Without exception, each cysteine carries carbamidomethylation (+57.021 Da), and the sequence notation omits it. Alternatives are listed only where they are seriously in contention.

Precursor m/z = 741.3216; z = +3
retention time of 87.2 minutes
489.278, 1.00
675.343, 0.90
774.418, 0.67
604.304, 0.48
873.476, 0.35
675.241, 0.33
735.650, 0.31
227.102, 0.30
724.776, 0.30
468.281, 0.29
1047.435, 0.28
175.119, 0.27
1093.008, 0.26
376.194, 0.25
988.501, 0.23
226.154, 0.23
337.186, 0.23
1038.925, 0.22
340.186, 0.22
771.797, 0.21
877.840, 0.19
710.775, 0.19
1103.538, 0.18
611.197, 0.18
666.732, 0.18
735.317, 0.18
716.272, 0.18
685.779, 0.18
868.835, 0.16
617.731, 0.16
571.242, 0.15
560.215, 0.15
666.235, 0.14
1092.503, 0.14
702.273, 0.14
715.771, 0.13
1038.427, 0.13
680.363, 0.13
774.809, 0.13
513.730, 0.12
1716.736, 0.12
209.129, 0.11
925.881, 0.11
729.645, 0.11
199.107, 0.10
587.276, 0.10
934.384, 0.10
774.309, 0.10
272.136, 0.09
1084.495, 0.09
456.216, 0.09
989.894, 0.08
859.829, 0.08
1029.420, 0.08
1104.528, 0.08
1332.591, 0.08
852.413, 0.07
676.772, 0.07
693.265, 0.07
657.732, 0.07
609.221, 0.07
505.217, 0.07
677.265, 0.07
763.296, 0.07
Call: KPELPDGDNDDDVVADISNR with a calcium ion in place of two protons (+37.947 Da); the site is not settled
Probability: 90%
Species: Mus musculus; Observed mass: 2220.943 Da
Marked peaks: [(175.119, "y1+ +R"), (376.194, "y3+ +SN"), (489.278, "y4+ +I"), (604.304, "y5+ +D"), (675.343, "y6+ +A"), (774.418, "y7+ +V"), (873.476, "y8+ +V"), (988.501, "y9+ +D"), (1103.538, "y10+ +D"), (685.779, "y12++ +ND(ca)"), (771.797, "y14++ +GD"), (877.840, "y16++ +PD"), (934.384, "y17++ +L"), (1047.435, "y19++ +PE"), (226.154, "b2+ +KP"), (468.281, "b4+ +EL"), (680.363, "b6+ +PD"), (852.413, "b8+ +GD"), (560.215, "b10++ +ND(ca)"), (617.731, "b11++ +D"), (675.241, "b12++ +D"), (724.776, "b13++ +V"), (774.309, "b14++ +V"), (272.136, "y2-NH3+"), (587.276, "y5-NH3+"), (676.772, "y12-H2O++"), (677.265, "y12-NH3++"), (763.296, "y14-NH3++"), (868.835, "y16-H2O++"), (925.881, "y17-NH3++"), (989.894, "y18-H2O++"), (1038.427, "y19-H2O++"), (1038.925, "y19-NH3++"), (209.129, "b2-NH3+"), (337.186, "b3-H2O+"), (609.221, "b11-NH3++"), (666.235, "b12-H2O++"), (666.732, "b12-NH3++"), (715.771, "b13-H2O++"), (716.272, "b13-NH3++"), (735.317, "p-H2O+++"), (735.650, "p-NH3+++"), (199.107, "PE-CO internal"), (227.102, "PE internal"), (340.186, "PEL internal"), (774.809, "b14++ M+1")]

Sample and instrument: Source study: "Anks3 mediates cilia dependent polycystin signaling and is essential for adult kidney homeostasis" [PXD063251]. The sample derives from Mus musculus. Anti-Anks3 immunoprecipitation with Protein G magnetic beads; SDS-PAGE, 75 kDa band excised, in-gel reduction, alkylation and trypsin digestion; nanoACQUITY C18 nanoLC, Orbitrap HCD MS/MS, label-free quantitation, triplicate injections. Sample details: strain: Pkd1 flox/flox; Pax8rtTA; TetOCre; material: primary kidney cell culture; extract: anti-Anks3 immunoprecipitate, 75 kDa gel band. Proteins were digested with trypsin. Instrument used: Q Exactive Plus.